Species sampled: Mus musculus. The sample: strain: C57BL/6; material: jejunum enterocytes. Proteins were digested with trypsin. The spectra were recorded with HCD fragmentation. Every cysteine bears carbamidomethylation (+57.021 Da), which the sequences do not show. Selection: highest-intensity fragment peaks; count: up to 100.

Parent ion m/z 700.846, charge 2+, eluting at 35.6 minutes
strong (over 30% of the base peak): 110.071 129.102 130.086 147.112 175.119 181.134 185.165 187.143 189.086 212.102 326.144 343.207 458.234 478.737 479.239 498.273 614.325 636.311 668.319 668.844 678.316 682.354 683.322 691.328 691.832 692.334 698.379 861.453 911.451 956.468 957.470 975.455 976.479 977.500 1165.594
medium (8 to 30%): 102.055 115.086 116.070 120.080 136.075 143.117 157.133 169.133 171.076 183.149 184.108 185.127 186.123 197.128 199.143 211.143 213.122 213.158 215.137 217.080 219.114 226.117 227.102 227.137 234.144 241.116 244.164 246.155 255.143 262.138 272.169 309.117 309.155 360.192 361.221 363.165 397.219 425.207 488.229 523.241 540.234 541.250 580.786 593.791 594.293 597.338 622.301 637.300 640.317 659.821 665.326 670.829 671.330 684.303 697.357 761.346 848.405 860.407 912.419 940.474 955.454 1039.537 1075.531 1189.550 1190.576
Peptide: [Delta:H(2)C(2)]-ANNVDYTVHSVR
Confidence: 60%
Runners-up: something else 40%
Neutral mass: 1399.677 Da
Peak labels: immonium H = 110.071, immonium Y = 136.075, y1 = 175.119, a2 = 184.108, b2 = 212.102, b3-NH3 = 309.117, b3 = 326.144, y3-H2O = 343.207, y3 = 361.221, a4 = 397.219, b4 = 425.207, y4 = 498.273, b5 = 540.234, y5 = 597.338, precursor-H2O++ = 691.832, precursor-NH3++ = 692.334, y6 = 698.379, y7 = 861.453, y8 = 976.479, y9 = 1075.531